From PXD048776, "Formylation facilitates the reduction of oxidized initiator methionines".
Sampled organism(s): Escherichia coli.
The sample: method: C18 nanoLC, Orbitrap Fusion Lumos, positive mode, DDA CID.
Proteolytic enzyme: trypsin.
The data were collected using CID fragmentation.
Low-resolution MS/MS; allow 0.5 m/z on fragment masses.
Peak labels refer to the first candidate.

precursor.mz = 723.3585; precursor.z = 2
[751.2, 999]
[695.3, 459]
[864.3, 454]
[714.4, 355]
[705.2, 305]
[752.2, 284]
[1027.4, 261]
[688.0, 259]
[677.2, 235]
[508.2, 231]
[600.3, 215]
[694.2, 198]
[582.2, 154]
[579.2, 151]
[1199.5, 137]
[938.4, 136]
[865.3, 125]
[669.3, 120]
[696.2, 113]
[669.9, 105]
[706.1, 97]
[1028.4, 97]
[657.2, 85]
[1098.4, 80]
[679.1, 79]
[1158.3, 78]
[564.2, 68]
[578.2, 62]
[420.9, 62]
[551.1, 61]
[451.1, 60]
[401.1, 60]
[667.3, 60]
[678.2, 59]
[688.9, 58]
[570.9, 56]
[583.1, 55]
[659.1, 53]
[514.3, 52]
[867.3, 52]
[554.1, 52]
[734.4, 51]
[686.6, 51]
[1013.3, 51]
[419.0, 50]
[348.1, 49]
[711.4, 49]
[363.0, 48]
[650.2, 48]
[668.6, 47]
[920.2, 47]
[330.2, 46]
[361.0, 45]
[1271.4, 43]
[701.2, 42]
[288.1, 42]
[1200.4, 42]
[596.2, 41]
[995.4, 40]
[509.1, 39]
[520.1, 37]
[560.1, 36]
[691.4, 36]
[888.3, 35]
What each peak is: y2 +LR (288.1); y3 +M(+31.99) (451.1); y4 +G (508.2); y5 +A (579.2); y6 +D (694.2); y7 +G (751.2); y8 +L (864.3); y9 +Y (1027.4); y9^2+ (514.3); y10 +A (1098.4); y11 +T (1199.5); y11^2+ (600.3); b3 +FVT (348.1); b4 +A (419.0); b5 +Y (582.2); b6 +L (695.3); b8 +GD (867.3); b9 +A (938.4); b10 +G (995.4); b11 +M(+31.99) (1158.3); b12 +L (1271.4); b3-H2O (330.2); b4-H2O (401.1); b5-H2O (564.2); b7-H2O (734.4); a5 (554.1); a6 (667.3); y6-NH3 or b6-H2O (677.2); precursor-H2O^2+ (714.4); y4 13C (509.1); b5 13C (583.1); b6 13C (696.2); y8 13C (865.3); y9 13C (1028.4); y11 13C (1200.4)
Putative IDs:
1. FVTAYLGDAGM(+31.99)LR (90%)
Mass error: +0.3 ppm; Intensity explained: 69%; Backbone bonds with an ion: 11 of 12; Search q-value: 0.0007; Protein match: Ecotin (eco, P23827); Location: 116-128; Organism: Escherichia coli; Precursor neutral mass: 1444.702 Da; Order not fixed by the main ion series: F1-V2